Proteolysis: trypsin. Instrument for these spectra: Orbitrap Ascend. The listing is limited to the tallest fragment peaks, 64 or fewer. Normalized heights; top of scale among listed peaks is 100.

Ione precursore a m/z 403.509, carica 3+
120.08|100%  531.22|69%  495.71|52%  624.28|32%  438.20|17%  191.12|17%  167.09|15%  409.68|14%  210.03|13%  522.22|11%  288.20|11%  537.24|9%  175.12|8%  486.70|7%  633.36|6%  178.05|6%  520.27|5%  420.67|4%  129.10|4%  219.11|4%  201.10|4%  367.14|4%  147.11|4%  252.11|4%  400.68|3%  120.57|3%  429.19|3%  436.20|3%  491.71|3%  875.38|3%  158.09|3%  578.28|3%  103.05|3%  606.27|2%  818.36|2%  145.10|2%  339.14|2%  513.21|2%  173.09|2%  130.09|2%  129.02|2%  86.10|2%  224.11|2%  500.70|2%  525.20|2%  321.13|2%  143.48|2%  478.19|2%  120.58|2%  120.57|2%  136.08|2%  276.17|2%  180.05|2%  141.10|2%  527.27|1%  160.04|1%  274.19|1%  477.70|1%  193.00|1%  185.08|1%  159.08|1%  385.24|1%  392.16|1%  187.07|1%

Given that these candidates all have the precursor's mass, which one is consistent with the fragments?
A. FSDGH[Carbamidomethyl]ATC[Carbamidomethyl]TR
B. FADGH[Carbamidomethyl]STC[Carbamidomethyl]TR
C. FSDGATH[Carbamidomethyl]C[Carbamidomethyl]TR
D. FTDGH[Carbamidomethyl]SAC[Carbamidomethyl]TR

The peptide is FADGH[Carbamidomethyl]STC[Carbamidomethyl]TR (B).

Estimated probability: 0.90
Labelled peaks:
- imm. F, 120.08
- y_1-NH3, 158.09
- int(AD-CO), 159.08
- y_1, 175.12
- int(AD), 187.07
- a_2, 191.12
- b_2-H2O, 201.10
- b_2, 219.11
- int(GH[Carbamidomethyl]-CO), 224.11
- int(GH[Carbamidomethyl]), 252.11
- y_2, 276.17
- int(GH[Carbamidomethyl]S-H2O), 321.13
- int(GH[Carbamidomethyl]S), 339.14
- int(DGH[Carbamidomethyl]), 367.14
- y_6-H2O++, 400.68
- y_6++, 409.68
- y_7-H2O++, 429.19
- y_3, 436.20
- y_7++, 438.20
- y_8-H2O++, 486.70
- y_8++, 495.71
- y_9-H2O++, 522.22
- y_9++, 531.22
- y_4, 537.24
- y_5-H2O, 606.27
- y_5, 624.28
- y_6, 818.36
- y_7, 875.38